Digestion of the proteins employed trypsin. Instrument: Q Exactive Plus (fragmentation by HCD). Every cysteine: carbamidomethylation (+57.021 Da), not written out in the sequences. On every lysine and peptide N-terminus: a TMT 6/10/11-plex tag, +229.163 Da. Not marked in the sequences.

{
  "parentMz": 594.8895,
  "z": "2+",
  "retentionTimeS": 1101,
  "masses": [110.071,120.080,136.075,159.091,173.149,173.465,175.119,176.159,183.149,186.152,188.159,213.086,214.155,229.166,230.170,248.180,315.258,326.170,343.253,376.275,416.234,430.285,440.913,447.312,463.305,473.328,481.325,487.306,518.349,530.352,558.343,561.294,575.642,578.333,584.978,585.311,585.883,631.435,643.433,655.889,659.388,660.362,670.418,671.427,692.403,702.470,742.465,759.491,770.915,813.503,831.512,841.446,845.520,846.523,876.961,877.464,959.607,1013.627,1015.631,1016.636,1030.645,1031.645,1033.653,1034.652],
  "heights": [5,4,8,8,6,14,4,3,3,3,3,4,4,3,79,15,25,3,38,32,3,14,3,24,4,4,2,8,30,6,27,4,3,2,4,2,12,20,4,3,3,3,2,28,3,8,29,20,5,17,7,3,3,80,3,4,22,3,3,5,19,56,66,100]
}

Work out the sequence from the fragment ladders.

At charge 2+, a precursor m/z of 594.8895 gives a neutral mass of 1187.764 Da.

y series, read from the C-terminus, starting from water plus a proton (19.018):
y1 376.275: +357.257 = K(+229.16)
y2 447.312: +71.037 = A
y3 518.349: +71.037 = A
y4 631.435: +113.086 = L/I
y5 702.470: +71.035 = A
y6 759.491: +57.021 = G
y7 846.523: +87.032 = S
What is left from the last y ion to MH+: 342.25 = L/I with the terminal +229.16

Starting from a proton (1.007), the b series reads from the N-terminus:
b1 343.253: +342.246 = L/I with the terminal +229.16
b2 430.285: +87.032 = S
b3 487.306: +57.021 = G
b4 558.343: +71.037 = A
b5 671.427: +113.084 = L/I
b6 742.465: +71.038 = A
b7 813.503: +71.038 = A
From the end of the b ladder to the whole peptide (MH+, less water): 357.26 = K(+229.16)

Matched peptide: ISGALAAK. Calculated mass: 1187.764 Da. These steps cannot tell L from I.

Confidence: 0.99
Explained peaks: 230.17 = intact tag | 315.26 = a1 | 343.25 = b1 | 376.28 = y1 | 430.29 = b2 | 447.31 = y2 | 487.31 = b3 | 518.35 = y3 | 530.35 = a4 | 558.34 = b4 | 585.88 = precursor-H2O^2 | 631.44 = y4 | 643.43 = a5 | 671.43 = b5 | 702.47 = y5 | 742.47 = b6 | 759.49 = y6 | 813.50 = b7 | 846.52 = y7